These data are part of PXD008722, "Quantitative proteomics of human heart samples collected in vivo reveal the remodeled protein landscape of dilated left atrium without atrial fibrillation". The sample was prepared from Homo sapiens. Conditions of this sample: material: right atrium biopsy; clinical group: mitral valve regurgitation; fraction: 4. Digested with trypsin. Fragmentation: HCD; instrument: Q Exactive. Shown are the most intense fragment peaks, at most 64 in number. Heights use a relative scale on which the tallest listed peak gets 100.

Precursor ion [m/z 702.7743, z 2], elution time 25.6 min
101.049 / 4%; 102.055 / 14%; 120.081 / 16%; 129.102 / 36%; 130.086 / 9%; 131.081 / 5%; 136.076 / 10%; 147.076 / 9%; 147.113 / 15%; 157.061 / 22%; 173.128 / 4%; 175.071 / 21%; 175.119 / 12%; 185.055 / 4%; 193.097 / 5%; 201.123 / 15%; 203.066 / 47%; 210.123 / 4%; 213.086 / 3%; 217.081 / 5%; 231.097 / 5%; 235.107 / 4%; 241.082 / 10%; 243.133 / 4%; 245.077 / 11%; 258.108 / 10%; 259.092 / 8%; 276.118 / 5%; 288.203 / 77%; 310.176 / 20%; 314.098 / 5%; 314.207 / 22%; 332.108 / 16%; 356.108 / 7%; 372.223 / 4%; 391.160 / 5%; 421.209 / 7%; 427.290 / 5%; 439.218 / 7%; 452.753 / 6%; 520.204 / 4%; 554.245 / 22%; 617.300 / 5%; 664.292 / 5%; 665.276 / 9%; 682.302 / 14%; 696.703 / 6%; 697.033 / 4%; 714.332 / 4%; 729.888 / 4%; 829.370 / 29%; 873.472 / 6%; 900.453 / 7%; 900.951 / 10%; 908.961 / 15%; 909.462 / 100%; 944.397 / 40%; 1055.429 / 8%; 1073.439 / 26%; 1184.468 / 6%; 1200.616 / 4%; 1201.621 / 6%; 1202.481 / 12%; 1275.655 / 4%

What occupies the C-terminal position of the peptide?
Lysine [K].

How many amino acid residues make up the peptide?
Peptide length = 11 residues.

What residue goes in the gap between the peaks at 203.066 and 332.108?
Delta = 129.042; match: glutamate (E) (residue mass 129.043).

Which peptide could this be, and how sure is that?
SDEEDFQDEYK (0.99)

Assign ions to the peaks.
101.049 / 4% none; 102.055 / 14% immonium E; 120.081 / 16% immonium F; 129.102 / 36% y1-H2O; 130.086 / 9% y1-NH3; 131.081 / 5% none; 136.076 / 10% immonium Y; 147.076 / 9% none; 147.113 / 15% y1; 157.061 / 22% none; 173.128 / 4% none; 175.071 / 21% a2; 175.119 / 12% none; 185.055 / 4% b2-H2O; 193.097 / 5% none; 201.123 / 15% none; 203.066 / 47% b2; 210.123 / 4% none; 213.086 / 3% none; 217.081 / 5% internal DE-CO; 231.097 / 5% internal EE-CO; 235.107 / 4% none; 241.082 / 10% internal EE-H2O; 243.133 / 4% none; 245.077 / 11% internal DE; 258.108 / 10% none; 259.092 / 8% internal EE; 276.118 / 5% none; 288.203 / 77% none; 310.176 / 20% y2; 314.098 / 5% b3-H2O; 314.207 / 22% none; 332.108 / 16% b3; 356.108 / 7% none; 372.223 / 4% none; 391.160 / 5% internal DFQ; 421.209 / 7% y3-H2O; 427.290 / 5% none; 439.218 / 7% y3; 452.753 / 6% none; 520.204 / 4% internal EDFQ; 554.245 / 22% y4; 617.300 / 5% none; 664.292 / 5% y5-H2O; 665.276 / 9% y5-NH3; 682.302 / 14% y5; 696.703 / 6% none; 697.033 / 4% none; 714.332 / 4% none; 729.888 / 4% none; 829.370 / 29% y6; 873.472 / 6% none; 900.453 / 7% none; 900.951 / 10% none; 908.961 / 15% none; 909.462 / 100% none; 944.397 / 40% y7; 1055.429 / 8% y8-H2O; 1073.439 / 26% y8; 1184.468 / 6% y9-H2O; 1200.616 / 4% none; 1201.621 / 6% none; 1202.481 / 12% y9; 1275.655 / 4% none

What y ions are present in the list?
y1, y2, y3, y4, y5, y6, y7, y8 and y9.

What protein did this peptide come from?
Sarcoplasmic reticulum histidine-rich calcium-binding protein (HRC, P23327), residues 401 to 411.

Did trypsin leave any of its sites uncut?
None were missed.